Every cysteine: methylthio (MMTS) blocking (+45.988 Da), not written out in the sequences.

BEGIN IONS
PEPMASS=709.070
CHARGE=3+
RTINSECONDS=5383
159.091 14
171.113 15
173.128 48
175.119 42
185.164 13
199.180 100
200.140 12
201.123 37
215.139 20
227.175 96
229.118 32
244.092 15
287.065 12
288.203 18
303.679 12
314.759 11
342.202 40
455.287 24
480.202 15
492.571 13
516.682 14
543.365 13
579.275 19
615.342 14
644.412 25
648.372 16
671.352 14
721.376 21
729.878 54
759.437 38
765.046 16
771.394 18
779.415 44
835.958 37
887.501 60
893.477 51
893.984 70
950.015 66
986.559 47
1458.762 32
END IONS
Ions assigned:
175.119 → y1
199.180 → a2
201.123 → int ID-28
215.139 → int TL
227.175 → b2
229.118 → int ID
244.092 → int QD
288.203 → y2
342.202 → int LID
455.287 → b4
543.365 → y5
615.342 → y11^2+
644.412 → y6
721.376 → y13-17^2+
729.878 → y13^2+
759.437 → y7
779.415 → y14^2+
835.958 → y15^2+
887.501 → y8
893.477 → y16^2+
893.984 → y16^2+ 13C
950.015 → y17^2+
986.559 → y9
1458.762 → y13
Leading candidate: ILIDLVNDDKVQDTLAALR [0.99]
Formula: C93H161N25O31 | Theoretical neutral mass: 2124.1790 Da | Intensity explained: 79% | Protein match: Uncharacterized protein LOC103508016 (LOC103508016, A0A1S3CZ45) | Location: 69-87 | Protein's organism: Diaphorina citri | Observed mass: 2124.188 Da

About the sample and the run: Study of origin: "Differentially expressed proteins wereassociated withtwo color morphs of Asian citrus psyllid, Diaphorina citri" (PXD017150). Organism: Diaphorina citri. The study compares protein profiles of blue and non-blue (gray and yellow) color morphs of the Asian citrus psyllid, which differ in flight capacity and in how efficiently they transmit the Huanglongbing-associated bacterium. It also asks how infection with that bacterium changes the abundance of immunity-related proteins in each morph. The digest was prepared with trypsin. MS used: Q Exactive.